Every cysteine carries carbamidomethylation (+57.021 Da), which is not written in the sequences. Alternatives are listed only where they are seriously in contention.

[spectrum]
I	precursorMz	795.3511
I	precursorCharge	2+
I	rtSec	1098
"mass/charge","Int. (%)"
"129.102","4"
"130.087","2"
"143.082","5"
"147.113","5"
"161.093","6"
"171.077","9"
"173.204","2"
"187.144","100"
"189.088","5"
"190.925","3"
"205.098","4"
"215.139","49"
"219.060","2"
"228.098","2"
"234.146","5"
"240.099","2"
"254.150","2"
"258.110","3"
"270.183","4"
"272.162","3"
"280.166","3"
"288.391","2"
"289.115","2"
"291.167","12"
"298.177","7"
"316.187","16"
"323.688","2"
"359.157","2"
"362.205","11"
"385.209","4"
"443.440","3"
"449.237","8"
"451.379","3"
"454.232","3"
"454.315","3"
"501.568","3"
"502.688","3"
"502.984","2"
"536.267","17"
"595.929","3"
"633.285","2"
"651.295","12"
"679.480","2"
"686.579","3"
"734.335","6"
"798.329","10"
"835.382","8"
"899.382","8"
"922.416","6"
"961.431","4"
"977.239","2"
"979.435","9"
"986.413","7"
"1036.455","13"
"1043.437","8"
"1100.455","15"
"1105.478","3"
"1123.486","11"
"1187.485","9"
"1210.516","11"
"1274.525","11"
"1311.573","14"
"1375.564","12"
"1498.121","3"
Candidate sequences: {"TLTSSGGSTM[Oxidation]DSSAGSK": "99%"}
Molecular formula: C60H104N18O30S
Mass error: -0.6 ppm
Bonds covered: 15 of 16
Taxon: Homo sapiens
Observed mass: 1588.688 Da
Residues the ladder does not order: T1-L2
Peak assignments:
- y1, 147.113
- y2, 234.146
- y3, 291.167
- y4, 362.205
- y5, 449.237
- y6, 536.267
- y7, 651.295
- y8, 798.329
- y9, 899.382
- y10, 986.413
- y11, 1043.437
- y12, 1100.455
- y13, 1187.485
- y14, 1274.525
- y15, 1375.564
- b2, 215.139
- b3, 316.187
- y1-H2O, 129.102
- y1-NH3, 130.087
- y7-H2O, 633.285
- y8-CH4SO, 734.335
- y9-CH4SO, 835.382
- y10-CH4SO, 922.416
- y11-CH4SO, 979.435
- y12-CH4SO, 1036.455
- y13-CH4SO, 1123.486
- y14-CH4SO, 1210.516
- y15-CH4SO, 1311.573
- b3-H2O, 298.177
- b4-H2O, 385.209
- a2, 187.144
- internal TS-CO, 161.093
- internal TS-H2O, 171.077
- internal TS, 189.088
- internal SSGG, 289.115

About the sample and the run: Sample origin: Homo sapiens. Recorded for this sample: clinical group: histologically normal; time: fetal; material: liver; extract: basic reversed-phase peptide fractionation; method: basic reversed-phase fractionation, LTQ Orbitrap Elite; fraction: 06. Acquired with HCD fragmentation.